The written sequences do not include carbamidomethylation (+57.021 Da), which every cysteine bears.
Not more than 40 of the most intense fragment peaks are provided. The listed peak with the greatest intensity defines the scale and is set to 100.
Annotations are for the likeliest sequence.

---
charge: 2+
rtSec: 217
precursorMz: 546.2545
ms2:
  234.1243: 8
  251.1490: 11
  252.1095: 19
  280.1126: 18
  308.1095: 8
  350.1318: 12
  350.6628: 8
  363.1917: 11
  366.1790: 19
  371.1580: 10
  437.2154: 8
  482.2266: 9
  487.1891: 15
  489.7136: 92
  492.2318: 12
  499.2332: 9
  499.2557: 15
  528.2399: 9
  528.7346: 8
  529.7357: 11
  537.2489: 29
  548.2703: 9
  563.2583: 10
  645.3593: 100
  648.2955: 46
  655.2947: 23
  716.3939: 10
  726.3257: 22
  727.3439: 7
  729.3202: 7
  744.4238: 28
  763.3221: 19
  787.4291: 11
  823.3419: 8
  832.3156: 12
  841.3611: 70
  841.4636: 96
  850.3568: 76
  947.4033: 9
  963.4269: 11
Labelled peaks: 363.1917 y(3), 492.2318 y(4), 655.2947 y(5), 726.3257 y(6), 841.3611 y(7), 489.7136 y(8)^2+, 251.1490 b(2), 366.1790 b(3), 437.2154 b(4), 729.3202 b(6), 823.3419 y(7)-H2O, 537.2489 precursor-H2O^2+
Sequences that fit:
#1 LHDAYETDK (secure, 99%)
Mods: none; Chemical formula: C47H70N12O18; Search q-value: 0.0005

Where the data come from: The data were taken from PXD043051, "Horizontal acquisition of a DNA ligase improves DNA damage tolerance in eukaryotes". The sample was prepared from Adineta vaga. For digestion, trypsin was used. Acquisition instrument: timsTOF Pro.